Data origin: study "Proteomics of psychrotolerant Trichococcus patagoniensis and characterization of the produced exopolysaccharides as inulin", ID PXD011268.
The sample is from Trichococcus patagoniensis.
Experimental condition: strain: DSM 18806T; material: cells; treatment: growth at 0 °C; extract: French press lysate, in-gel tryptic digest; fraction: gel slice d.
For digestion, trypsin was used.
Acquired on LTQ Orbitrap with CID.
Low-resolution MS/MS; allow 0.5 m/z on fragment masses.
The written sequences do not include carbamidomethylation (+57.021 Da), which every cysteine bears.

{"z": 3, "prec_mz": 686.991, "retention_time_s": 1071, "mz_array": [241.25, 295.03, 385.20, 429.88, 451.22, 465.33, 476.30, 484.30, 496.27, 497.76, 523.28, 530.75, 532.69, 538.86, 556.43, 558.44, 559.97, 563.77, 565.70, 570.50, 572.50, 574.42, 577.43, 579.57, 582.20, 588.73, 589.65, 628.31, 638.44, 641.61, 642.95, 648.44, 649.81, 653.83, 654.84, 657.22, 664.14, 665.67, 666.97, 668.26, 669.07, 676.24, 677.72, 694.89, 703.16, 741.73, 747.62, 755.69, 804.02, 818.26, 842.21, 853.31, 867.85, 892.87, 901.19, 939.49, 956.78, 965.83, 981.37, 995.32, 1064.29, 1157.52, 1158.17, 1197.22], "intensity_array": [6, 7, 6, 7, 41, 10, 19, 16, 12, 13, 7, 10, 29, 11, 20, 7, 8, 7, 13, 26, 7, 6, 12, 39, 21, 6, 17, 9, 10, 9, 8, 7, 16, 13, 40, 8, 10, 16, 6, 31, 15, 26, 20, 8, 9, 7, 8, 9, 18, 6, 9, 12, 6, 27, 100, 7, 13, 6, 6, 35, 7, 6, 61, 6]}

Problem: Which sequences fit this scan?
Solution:
#1 M(+15.99)GM(+15.99)TEKADVYPQSLSGGQK - 0.99

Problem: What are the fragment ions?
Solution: y6 2+ 295.03 | y9 2+ 451.22 | y5 476.30 | y10 2+ 532.69 | b10 2+ 579.57 | b5 or y11 2+ 582.20 | b11 2+ 628.31 | y7 676.24 | y15 2+ 804.02 | b17 2+ 892.87 | y9 901.19 | b18 2+ or y18 2+ 956.78 | b9 995.32 | y10 1064.29 | b10 1158.17

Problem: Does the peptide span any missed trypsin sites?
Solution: 1, after K6.